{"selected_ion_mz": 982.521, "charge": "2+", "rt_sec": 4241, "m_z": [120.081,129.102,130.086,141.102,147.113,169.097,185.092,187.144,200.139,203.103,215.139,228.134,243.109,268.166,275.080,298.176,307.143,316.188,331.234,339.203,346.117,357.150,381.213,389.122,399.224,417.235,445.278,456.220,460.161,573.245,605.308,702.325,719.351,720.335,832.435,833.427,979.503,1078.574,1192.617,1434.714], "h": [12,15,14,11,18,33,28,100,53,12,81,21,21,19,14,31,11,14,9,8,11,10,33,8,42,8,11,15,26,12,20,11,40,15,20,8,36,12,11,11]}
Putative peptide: TITTINQNVFINC[+57.0215]NAIK (confident)
Mods: carbamidomethylation on C13; Chemical formula: C85H142N24O27S; Intensity explained: 83%; Protein: Leucine Rich Repeat domain protein (TDE_1660, Q73M50); Location: 485-501; Protein's organism: Treponema denticola; Observed mass: 1963.027 Da; Order not fixed by the main ion series: T1-I2, N6-Q7, A15-I16
Peak identities: 187.144 = a2 | 215.139 = b2 | 200.139 = int. IN-CO | 399.224 = b4-H2O | 719.351 = y6 | 979.503 = y8 | 298.176 = b3-H2O | 185.092 = int. TT-H2O | 460.161 = int. NC[+57.0215]NA | 243.109 = int. NQ | 228.134 = int. IN | 832.435 = y7 | 605.308 = y5 | 147.113 = y1 | 129.102 = y1-H2O | 456.220 = int. NQNV | 275.080 = int. NC[+57.0215] | 316.188 = b3 | 130.086 = y1-NH3 | 203.103 = int. TT | 120.081 = F immonium | 1078.574 = y9 | 346.117 = int. C[+57.0215]NA | 702.325 = y6-NH3 | 445.278 = y4 | 1434.714 = y12 | 1192.617 = y10 | 357.150 = int. NQN | 331.234 = y3 | 417.235 = b4 | 389.122 = int. NC[+57.0215]N

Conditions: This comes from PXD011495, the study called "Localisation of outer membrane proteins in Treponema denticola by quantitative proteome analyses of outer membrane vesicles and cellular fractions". Organism of origin: Treponema denticola ATCC 35405. Conditions of this sample: strain: ATCC 35405. Proteolytic enzyme: trypsin. MS/MS acquired on Q Exactive.